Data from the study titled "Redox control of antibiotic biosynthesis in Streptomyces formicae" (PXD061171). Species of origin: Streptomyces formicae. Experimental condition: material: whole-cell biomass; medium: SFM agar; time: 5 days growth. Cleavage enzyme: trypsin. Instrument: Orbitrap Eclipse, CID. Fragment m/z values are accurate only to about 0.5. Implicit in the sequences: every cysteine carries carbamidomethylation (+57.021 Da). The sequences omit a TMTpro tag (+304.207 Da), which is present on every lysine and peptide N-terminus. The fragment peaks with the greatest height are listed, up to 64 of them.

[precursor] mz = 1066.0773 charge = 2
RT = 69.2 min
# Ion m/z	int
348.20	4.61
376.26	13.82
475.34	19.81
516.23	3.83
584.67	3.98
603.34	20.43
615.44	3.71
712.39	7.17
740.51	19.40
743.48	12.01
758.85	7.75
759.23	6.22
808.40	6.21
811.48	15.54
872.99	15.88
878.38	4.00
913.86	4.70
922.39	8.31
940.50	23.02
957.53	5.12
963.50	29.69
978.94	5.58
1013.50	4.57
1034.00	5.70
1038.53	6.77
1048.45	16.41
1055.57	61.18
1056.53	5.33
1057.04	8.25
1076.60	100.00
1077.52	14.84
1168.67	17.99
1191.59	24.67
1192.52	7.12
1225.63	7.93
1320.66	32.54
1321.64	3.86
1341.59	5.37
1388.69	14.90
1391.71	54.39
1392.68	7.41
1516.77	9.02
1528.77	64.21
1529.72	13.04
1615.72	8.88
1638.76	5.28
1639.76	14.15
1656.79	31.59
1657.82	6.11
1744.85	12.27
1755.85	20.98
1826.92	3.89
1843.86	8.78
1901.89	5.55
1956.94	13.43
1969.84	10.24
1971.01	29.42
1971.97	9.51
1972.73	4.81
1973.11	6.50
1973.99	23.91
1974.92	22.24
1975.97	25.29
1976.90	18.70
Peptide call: AVQHAEDLGYQVEVLR
Confidence: 99%
Elemental formula: C88[13C]7H152N24[15N]2O29; Intensity explained: 79%; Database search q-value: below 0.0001
Fragment assignments: y4+ (516.23), y5+ (615.44), y6+ (743.48), y8+ (963.50), y9+ (1076.60), y10+ (1191.59), y11+ (1320.66), y12+ (1391.71), y13+ (1528.77), y14+ (1656.79), y15+ (1755.85), y15++ (878.38), b1+ (376.26), b2+ (475.34), b3+ (603.34), b4+ (740.51), b5+ (811.48), b6+ (940.50), b7+ (1055.57), b8+ (1168.67), b9+ (1225.63), b10+ (1388.69), b11+ (1516.77), b11++ (758.85), b12+ (1615.72), b12++ (808.40), b13+ (1744.85), b13++ (872.99), b14+ (1843.86), b15+ (1956.94), b15++ (978.94), y14-H2O+ (1638.76), y14-NH3+ (1639.76), b7-NH3+ (1038.53), b14-NH3+ (1826.92), a1+ (348.20), a4+ (712.39), b6-H2O+ or b14++ (922.39), p-H2O++ (1057.04), b7+ 13C (1056.53), y9+ 13C (1077.52), y10+ 13C (1192.52), y11+ 13C (1321.64), y12+ 13C (1392.68), y13+ 13C (1529.72), y14+ 13C (1657.82)